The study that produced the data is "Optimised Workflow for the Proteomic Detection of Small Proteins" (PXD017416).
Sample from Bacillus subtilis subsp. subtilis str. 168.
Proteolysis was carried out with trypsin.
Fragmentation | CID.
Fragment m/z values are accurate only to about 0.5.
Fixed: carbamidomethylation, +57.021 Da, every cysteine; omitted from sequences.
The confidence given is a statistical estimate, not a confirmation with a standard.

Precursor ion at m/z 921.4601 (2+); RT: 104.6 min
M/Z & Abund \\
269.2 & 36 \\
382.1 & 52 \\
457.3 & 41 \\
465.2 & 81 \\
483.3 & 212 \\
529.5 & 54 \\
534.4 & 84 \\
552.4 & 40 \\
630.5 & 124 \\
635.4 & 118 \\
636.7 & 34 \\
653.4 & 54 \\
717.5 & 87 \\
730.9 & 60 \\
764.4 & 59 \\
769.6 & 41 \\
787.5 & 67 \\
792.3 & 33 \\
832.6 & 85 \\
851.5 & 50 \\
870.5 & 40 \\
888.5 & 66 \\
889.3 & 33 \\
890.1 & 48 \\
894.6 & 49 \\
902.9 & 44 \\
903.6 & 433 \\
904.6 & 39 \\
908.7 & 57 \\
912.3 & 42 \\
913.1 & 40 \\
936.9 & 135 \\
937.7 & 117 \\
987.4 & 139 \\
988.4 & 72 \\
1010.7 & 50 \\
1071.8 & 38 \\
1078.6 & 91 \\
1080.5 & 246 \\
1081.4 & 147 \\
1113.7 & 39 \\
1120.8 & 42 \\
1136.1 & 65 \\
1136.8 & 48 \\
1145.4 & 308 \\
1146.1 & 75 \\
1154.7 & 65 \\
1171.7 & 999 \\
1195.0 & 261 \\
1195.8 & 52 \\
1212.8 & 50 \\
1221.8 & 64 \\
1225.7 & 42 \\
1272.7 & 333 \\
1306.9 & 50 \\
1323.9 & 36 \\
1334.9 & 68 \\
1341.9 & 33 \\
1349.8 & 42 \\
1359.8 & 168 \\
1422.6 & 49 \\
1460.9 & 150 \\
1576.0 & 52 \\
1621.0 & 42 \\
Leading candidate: [+26.0157]-LEITSTPNQDSPLSEGK
Probability correct: 80%
Alternative assignments: anything else (confidence 20%)
Measured neutral mass: 1840.906 Da
Peak assignments: y11 1171.7, y12 1272.7, b4 483.3, y13 1359.8, y14 1460.9, y6 630.5, y7 717.5, y8 832.6, y15++ 787.5, y11-NH3 1154.7, b6-H2O 653.4, b11 1212.8, b9 1010.7, b15-H2O 1621.0, b5-H2O 552.4, b2 269.2